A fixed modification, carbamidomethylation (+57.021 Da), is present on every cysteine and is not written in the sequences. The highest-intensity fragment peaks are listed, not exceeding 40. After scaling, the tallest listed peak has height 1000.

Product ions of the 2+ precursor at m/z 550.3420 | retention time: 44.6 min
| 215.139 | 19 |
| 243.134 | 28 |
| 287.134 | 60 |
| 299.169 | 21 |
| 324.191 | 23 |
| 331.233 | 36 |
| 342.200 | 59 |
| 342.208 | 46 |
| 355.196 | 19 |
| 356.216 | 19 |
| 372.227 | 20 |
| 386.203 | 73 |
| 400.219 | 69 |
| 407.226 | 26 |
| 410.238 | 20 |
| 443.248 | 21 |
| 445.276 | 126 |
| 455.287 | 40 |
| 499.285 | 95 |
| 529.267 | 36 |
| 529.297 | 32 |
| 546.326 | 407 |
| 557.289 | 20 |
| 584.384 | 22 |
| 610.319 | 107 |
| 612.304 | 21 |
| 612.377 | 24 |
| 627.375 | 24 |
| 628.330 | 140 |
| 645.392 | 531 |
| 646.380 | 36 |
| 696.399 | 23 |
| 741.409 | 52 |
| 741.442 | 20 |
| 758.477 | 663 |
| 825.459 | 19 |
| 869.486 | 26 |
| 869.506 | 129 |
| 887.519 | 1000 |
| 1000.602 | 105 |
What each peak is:
m/z 331.233: y3
m/z 646.380: y6
m/z 887.519: y8
m/z 1000.602: y9
m/z 529.297: y5-H2O
m/z 741.442: y7-H2O
m/z 869.506: y8-H2O
m/z 324.191: b3-NH3
Top hit: VIQLVTDALK - fairly high, 85%
Modifications: none | Elemental formula: C50H90N12O15 | Matched intensity: 32% | Backbone bonds with an ion: 4 of 9

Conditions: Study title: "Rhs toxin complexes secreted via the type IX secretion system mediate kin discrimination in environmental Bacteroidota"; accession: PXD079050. Sample from Chryseobacterium nematophagum. Conditions of this sample: material: culture supernatant (secreted proteins); genotype: wild type; time: overnight culture; extract: TCA precipitation. The proteins had been digested by trypsin. Instrument for these spectra: timsTOF HT.